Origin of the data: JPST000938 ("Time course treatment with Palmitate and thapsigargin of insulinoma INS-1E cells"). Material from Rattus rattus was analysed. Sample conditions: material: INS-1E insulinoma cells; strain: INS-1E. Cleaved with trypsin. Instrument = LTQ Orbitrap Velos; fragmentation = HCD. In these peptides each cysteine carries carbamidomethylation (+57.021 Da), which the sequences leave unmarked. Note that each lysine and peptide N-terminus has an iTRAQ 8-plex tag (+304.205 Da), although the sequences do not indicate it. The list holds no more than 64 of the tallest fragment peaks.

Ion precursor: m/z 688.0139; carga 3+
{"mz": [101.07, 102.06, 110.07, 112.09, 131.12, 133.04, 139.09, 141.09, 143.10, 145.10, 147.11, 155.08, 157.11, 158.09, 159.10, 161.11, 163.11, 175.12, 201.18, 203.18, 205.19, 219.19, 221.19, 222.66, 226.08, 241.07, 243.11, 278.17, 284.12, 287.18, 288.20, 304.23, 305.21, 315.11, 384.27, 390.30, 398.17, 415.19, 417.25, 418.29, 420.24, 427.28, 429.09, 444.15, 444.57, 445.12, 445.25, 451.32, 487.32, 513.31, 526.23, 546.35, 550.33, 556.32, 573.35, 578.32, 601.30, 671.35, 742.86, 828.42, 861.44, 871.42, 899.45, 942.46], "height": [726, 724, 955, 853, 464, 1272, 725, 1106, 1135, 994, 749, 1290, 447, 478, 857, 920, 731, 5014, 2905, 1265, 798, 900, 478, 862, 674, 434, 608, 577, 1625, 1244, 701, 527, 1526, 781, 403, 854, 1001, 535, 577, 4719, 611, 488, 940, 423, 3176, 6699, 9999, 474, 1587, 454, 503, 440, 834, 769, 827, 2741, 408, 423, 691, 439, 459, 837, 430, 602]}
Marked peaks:
101.07: Q immonium
102.06: E immonium
112.09: R-NH3 immonium
133.04: C(cam) immonium
157.11: y1-H2O
158.09: y1-NH3
175.12: y1
222.66: y3 2+
278.17: y4-H2O 2+
284.12: int. PGE
287.18: y4 2+
305.21: whole tag
315.11: int. CPG
390.30: a1
398.17: int. PGEN
418.29: b1
427.28: y3-NH3
444.15: int. CPGE
526.23: int. PGENQ
550.33: a2
556.32: y4-NH3
573.35: y4
578.32: b2
601.30: y10 2+
671.35: y5-NH3
742.86: y13 2+
861.44: b5
871.42: y7-NH3
942.46: y8-NH3
Peptide candidates:
1. ICPGENQAAEDELRR, very likely, 90%
PTMs: only the fixed ones; Chemical formula: C77[13C]7H140N27[15N]O30S; Intensity explained: 42%; Bond coverage: 6 of 14; Protein: Mismatch repair endonuclease PMS2 (Pms2, B1H246); Precursor neutral mass: 2061.020 Da; Order not shown by the fragments: P3-E5, N6-D11, L13-R14